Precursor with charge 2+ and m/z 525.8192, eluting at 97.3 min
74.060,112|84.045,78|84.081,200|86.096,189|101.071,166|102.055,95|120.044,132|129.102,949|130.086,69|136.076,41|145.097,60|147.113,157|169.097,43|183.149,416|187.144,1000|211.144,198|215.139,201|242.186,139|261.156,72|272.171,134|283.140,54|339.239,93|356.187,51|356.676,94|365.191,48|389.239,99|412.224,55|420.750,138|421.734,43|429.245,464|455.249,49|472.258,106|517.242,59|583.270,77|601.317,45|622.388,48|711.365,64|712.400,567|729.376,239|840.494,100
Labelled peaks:
y(1)-H2O 129.102
y(7) 712.400
y(4) 429.245
a(2) 183.149
Imm-K-NH3 84.081
b(2) 211.144
Imm-L/I 86.096
y(1) 147.113
y(8)++ 420.750
y(8) 840.494
b(3) 339.239
y(2) 261.156
y(1)-NH3 130.086
internal PAN 283.140
b(6) 622.388
Candidate peptides:
1. PLKPSVPANK: confident
Modified residues: none; Chemical formula: C48H83N13O13; Calculated monoisotopic mass: 1049.6233 Da; Mass error: +0.5 ppm; Intensity explained: 53%; Backbone bonds with an ion: 5 of 9

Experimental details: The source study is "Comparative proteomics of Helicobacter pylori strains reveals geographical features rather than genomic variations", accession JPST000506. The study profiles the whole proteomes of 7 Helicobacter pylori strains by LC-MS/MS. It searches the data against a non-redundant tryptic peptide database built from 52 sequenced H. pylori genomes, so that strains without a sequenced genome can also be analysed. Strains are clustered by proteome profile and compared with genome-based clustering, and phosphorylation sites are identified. Conditions of this sample: organism: Helicobacter pylori. Proteins were proteolysed with trypsin.